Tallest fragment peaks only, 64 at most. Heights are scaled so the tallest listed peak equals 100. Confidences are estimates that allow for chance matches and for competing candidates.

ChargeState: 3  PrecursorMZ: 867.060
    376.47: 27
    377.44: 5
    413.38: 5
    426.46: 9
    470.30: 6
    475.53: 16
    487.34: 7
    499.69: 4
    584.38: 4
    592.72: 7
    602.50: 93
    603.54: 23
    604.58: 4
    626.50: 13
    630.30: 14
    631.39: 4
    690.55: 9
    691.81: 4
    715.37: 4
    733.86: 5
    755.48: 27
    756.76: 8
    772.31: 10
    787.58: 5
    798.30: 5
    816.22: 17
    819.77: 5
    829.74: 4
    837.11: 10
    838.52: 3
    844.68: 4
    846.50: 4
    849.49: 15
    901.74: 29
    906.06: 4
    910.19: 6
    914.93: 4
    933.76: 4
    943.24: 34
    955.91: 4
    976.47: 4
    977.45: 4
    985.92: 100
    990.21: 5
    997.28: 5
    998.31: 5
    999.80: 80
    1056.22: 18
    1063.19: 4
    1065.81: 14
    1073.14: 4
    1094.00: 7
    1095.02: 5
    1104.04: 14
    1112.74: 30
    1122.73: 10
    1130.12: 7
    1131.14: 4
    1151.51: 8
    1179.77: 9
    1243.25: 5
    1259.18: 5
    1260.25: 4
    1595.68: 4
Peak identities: y1 at 376.47 | y1 M+1 at 377.44 | b6 at 413.38 | b7 at 470.30 | y2 at 475.53 | b8 at 630.30 | b8 M+1 at 631.39 | y4 at 690.55 | y10++ at 787.58 | b10 at 798.30 | y11++ at 844.68 | y13++ at 901.74 | y15++ at 985.92 | b21++ at 1063.19 | y16++ at 1065.81 | b22++ at 1112.74 | y18++ at 1122.73 | y19++ at 1151.51 | y20++ at 1179.77
Leading candidate: [+42.0106]-AGAGGGGC[+57.0215]PAGGNDFQWC[+57.0215]FSQVK[+229.1629]
How sure: very high, 99%
Alternative assignments: n/a
PTMs: acetylation on the N-terminus, carbamidomethylation on C8, carbamidomethylation on C18 and a TMT 6/10/11-plex tag on K23 | Formula: C109[13C]4H164N31[15N]O35S2 | Calculated monoisotopic mass: 2598.1583 Da | Matched intensity: 37% | Backbone bonds with an ion: 12 of 22 | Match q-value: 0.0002 | Order taken from the database: A1-A3, P9-A10, D14-F19, S20-Q21

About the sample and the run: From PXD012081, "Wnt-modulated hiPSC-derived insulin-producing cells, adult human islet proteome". Derived from Homo sapiens. Protease: trypsin. Instrument and fragmentation method: Orbitrap Fusion, CID. Fragment tolerance: 0.5 m/z.